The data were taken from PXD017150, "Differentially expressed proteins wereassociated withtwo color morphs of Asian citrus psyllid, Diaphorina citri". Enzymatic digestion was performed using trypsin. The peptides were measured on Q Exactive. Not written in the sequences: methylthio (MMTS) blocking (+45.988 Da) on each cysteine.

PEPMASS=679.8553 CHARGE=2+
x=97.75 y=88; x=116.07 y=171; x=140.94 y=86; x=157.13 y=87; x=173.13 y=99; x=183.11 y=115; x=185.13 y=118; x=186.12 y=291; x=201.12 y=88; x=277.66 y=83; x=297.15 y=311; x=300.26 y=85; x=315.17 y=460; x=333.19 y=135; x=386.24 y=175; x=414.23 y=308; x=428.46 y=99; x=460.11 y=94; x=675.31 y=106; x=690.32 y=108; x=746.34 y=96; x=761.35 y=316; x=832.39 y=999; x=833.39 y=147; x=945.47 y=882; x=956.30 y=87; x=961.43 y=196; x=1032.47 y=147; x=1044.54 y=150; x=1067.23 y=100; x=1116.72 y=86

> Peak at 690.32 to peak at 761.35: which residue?
They sit 71.03 apart, and that matches alanine (A) (residue mass 71.04).

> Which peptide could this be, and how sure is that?
VTNVIAANQDSAR, 99%

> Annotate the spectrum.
[(832.39, "y8"), (945.47, "y9"), (315.17, "b3"), (761.35, "y7"), (297.15, "b3-H2O"), (414.23, "b4"), (386.24, "a4"), (1044.54, "y10"), (333.19, "y3"), (185.13, "int IA"), (183.11, "b2-H2O"), (690.32, "y6"), (173.13, "a2"), (201.12, "b2"), (157.13, "int IA-CO")]

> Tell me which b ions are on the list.
b2, b3 and b4.

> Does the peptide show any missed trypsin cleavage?
No.